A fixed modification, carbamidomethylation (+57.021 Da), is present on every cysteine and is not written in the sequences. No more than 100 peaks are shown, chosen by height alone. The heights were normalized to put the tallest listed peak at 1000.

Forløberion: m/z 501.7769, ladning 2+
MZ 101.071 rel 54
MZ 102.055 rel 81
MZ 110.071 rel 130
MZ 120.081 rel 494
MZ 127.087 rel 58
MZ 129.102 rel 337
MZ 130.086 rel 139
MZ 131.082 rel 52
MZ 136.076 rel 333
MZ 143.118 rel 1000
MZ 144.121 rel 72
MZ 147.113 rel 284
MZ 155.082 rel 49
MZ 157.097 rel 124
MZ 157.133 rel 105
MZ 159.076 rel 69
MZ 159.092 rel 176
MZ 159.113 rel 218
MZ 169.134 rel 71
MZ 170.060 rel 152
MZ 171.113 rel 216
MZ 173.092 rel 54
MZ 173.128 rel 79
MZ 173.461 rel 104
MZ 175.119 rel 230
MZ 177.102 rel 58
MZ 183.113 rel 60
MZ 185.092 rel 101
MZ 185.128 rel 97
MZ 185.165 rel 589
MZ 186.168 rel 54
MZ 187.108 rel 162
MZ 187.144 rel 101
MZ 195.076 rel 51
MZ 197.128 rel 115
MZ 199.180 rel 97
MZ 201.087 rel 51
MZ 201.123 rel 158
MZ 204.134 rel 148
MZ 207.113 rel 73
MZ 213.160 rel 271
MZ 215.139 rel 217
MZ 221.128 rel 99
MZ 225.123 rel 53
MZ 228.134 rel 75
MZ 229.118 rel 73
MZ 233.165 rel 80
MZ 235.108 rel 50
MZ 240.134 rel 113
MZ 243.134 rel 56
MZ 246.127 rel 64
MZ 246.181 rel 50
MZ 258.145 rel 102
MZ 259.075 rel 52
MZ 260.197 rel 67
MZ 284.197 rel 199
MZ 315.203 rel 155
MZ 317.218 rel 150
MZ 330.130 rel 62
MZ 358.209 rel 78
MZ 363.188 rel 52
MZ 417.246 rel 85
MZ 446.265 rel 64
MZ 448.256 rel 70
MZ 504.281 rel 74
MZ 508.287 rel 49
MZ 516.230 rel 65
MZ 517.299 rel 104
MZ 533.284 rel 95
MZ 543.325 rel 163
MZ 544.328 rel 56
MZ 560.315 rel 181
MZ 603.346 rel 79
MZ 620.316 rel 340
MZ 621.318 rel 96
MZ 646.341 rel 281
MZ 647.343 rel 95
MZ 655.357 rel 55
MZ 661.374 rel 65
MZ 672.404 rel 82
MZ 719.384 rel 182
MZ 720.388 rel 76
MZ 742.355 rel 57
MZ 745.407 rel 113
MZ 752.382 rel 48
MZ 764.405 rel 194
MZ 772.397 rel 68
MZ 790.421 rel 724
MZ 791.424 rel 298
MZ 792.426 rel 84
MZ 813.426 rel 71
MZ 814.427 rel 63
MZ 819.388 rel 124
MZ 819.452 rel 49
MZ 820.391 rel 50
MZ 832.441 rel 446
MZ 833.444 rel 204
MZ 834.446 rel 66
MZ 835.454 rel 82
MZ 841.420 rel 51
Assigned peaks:
  143.118 a2
  832.441 y8
  129.102 y1-18
  147.113 y1
  646.341 y6
  171.113 b2
  833.444 y8 iso1
  187.108 y2-17
  317.218 y3
  204.134 y2
  130.086 y1-17
  240.134 b3-18
  745.407 y7
  517.299 y5
  258.145 b3
  647.343 y6 iso1
  102.055 imm. E
  144.121 a2 iso1
  834.446 y8 iso2
  446.265 y4
  330.130 internal EAE
Likeliest peptide: GISVEAEIGK
P(correct): 99%
Modifications: none | Chemical formula: C43H75N11O16 | Precursor mass error: -0.1 ppm | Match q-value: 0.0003

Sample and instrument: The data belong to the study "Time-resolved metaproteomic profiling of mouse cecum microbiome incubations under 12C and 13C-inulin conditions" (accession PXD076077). enzyme=trypsin. Fragment spectra were generated by HCD and measured on Orbitrap Fusion.